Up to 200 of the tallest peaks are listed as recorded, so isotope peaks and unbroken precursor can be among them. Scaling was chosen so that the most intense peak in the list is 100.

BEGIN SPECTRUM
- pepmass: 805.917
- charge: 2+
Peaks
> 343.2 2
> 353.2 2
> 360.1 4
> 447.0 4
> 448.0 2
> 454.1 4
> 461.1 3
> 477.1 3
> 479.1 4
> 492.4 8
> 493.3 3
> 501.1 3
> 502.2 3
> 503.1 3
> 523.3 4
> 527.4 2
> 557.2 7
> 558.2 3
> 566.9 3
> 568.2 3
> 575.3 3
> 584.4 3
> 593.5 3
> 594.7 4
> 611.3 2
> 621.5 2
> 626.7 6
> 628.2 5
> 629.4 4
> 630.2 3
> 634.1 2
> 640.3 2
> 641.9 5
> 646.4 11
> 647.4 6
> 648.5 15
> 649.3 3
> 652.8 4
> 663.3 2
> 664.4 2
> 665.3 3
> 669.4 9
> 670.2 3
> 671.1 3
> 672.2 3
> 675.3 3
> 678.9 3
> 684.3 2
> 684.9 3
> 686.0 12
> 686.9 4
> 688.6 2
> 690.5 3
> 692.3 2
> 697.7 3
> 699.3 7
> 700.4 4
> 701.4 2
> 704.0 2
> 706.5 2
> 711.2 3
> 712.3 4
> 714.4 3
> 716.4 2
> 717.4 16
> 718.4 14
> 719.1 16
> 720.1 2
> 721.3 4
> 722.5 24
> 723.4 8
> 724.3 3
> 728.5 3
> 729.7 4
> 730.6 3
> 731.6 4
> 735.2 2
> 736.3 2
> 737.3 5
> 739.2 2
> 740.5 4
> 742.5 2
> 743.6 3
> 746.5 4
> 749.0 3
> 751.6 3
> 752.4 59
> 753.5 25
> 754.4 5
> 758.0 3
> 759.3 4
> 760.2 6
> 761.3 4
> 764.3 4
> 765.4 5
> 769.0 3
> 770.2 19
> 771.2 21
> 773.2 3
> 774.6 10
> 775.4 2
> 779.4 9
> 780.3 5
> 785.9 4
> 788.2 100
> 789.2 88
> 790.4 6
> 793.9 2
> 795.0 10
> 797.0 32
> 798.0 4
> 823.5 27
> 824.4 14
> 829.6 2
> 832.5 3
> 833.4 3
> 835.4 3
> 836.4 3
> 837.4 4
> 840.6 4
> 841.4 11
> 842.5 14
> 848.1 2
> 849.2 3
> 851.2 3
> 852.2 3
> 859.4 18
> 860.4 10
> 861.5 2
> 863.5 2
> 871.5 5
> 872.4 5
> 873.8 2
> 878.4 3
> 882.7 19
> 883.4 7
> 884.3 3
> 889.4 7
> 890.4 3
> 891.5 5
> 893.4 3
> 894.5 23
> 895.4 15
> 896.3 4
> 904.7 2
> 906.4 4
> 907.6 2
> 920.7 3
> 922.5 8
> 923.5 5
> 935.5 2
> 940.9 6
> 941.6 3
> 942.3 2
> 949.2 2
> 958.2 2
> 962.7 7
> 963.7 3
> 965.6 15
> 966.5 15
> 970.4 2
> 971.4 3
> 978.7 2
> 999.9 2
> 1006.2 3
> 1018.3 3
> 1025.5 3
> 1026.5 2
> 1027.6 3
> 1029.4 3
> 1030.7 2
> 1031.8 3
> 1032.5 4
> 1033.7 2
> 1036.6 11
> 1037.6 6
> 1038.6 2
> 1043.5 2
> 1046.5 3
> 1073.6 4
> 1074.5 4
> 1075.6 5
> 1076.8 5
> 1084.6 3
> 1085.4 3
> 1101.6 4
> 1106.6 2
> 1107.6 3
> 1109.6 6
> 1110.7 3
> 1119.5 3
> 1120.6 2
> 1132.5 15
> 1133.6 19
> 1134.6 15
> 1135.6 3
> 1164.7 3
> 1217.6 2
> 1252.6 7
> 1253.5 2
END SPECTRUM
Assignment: SPFDGAAAAAPAGPLAAR, probability 90%
Formula: C71H111N21O22
Backbone bonds with an ion: 9 of 17
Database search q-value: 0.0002
Organism: Chlamydomonas reinhardtii
Measured neutral mass: 1609.819 Da
Assigned peaks: y5 at 527.4, y6 +G at 584.4, y8 +PA at 752.4, y9 +A at 823.5, y10 +A at 894.5, y11 +A at 965.6, y12 +A at 1036.6, y13 +A at 1107.6, y14 +G at 1164.7, b6 at 575.3, b7 +A at 646.4, b8 +A at 717.4, b9 +A at 788.2, b10 +A at 859.4, b13 +PAG at 1084.6, b6-H2O at 557.2, b7-H2O at 628.2, b8-H2O at 699.3, b9-H2O at 770.2, b10-H2O at 841.4, precursor-H2O++ at 797.0, b6-H2O 13C at 558.2, b7 13C at 647.4, b8-H2O 13C at 700.4, y8 13C at 753.5, y9 13C at 824.4, b10 13C at 860.4, y10 13C at 895.4, y12 13C at 1037.6

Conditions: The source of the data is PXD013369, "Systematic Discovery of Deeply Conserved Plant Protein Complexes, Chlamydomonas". Sample species: Chlamydomonas reinhardtii. Conditions of this sample: run type: fraction series; strain: UTEX 2337 (cell wall-less); material: whole cells; extract: nuclear extract (CelLytic PN kit); method: size exclusion fractionation (BioSep-SEC-s4000), Orbitrap Fusion; fraction: 14. The protease used was trypsin. Fragment masses are of low resolution, good to about 0.5 m/z.